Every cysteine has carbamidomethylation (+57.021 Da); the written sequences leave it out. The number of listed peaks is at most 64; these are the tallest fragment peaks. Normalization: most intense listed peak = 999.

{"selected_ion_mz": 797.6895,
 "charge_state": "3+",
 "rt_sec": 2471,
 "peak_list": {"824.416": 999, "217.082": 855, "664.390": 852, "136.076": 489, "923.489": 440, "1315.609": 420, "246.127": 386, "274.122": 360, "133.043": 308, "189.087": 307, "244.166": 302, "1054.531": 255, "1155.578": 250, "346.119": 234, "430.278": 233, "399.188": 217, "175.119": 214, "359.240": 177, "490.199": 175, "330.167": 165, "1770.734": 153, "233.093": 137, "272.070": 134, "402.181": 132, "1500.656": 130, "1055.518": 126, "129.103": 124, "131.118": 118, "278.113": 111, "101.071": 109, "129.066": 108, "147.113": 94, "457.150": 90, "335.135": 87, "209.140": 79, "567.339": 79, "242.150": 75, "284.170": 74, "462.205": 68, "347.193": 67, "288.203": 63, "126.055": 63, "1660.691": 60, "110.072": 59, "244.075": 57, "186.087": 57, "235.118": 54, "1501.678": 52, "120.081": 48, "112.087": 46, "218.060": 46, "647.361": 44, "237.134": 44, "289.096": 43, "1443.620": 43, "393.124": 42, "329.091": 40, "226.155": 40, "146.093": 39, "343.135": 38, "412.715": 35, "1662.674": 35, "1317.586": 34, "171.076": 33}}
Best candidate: SEICIQCGQCTMVCPHAAIR, 99%
Chemical formula: C95H159N31O31S5
Mass error: +1.9 ppm
Share of listed intensity explained: 71%
Source protein: Pyruvate ferredoxin/flavodoxin oxidoreductase (TPE_0803, S6A867)
Location: 686-705
Observed mass: 2390.047 Da
Order not shown by the fragments: S1-E2, I5-Q9
Labelled peaks: imm Q (101.071) | imm H (110.072) | imm R-NH3 (112.087) | imm C(cam) (133.043) | y1 (175.119) | int(GQ) (186.087) | a2 (189.087) | b2 (217.082) | int(CG) (218.060) | int(PH) (235.118) | int(IQ) (242.150) | int(IC-CO) (246.127) | int(IC) (274.122) | y5^2+ (284.170) | y2 (288.203) | int(QC) (289.096) | b3 (330.167) | int(QCG) (346.119) | y3 (359.240) | int(CTM) (393.124) | int(CIQ) (402.181) | y7^2+ (412.715) | y4 (430.278) | a4 (462.205) | b4 (490.199) | y5 (567.339) | y6-NH3 (647.361) | y6 (664.390) | y7 (824.416) | y8 (923.489) | y9 (1054.531) | y10 (1155.578) | y11 (1315.609)

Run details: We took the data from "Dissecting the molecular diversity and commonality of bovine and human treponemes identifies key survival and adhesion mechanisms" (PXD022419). Recorded for this sample: organism: Treponema pedis; material: cell pellet. Digestion: trypsin. Acquisition instrument: Q Exactive.